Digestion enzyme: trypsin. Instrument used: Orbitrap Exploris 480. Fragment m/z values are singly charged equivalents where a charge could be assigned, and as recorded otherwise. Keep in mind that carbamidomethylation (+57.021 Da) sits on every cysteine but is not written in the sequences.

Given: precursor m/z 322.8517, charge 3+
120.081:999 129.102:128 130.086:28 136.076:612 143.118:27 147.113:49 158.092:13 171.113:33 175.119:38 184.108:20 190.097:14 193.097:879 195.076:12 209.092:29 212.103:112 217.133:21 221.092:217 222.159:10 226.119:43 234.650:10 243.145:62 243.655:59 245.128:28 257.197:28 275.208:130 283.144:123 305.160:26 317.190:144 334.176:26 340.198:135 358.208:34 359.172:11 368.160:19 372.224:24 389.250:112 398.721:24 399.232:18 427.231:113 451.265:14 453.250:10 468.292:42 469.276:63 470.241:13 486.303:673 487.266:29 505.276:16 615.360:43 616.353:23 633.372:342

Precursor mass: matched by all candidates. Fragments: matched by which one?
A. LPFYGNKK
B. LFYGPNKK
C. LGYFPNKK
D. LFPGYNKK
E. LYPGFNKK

Candidate C: LGYFPNKK. Compare the matched b and y ions: 5 for A, 6 for B, 11 for C, 5 for D and 4 for E.

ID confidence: very high, 99%
Ion assignments: 120.081 [imm F], 129.102 [y1-H2O], 130.086 [y1-NH3], 136.076 [imm Y], 143.118 [a2], 147.113 [y1], 171.113 [b2], 184.108 [internal-PN-CO], 193.097 [internal-GY-CO], 212.103 [internal-PN], 217.133 [internal-FP-CO], 221.092 [internal-GY], 243.145 [internal-NK], 243.655 [y4++], 245.128 [internal-FP], 257.197 [y2-H2O], 275.208 [y2], 317.190 [y5++], 334.176 [b3], 340.198 [internal-PNK], 359.172 [internal-FPN], 368.160 [internal-GYF], 372.224 [y3-NH3], 389.250 [y3], 398.721 [y6++], 427.231 [y7++], 468.292 [y4-H2O], 469.276 [y4-NH3], 486.303 [y4], 487.266 [internal-FPNK], 633.372 [y5]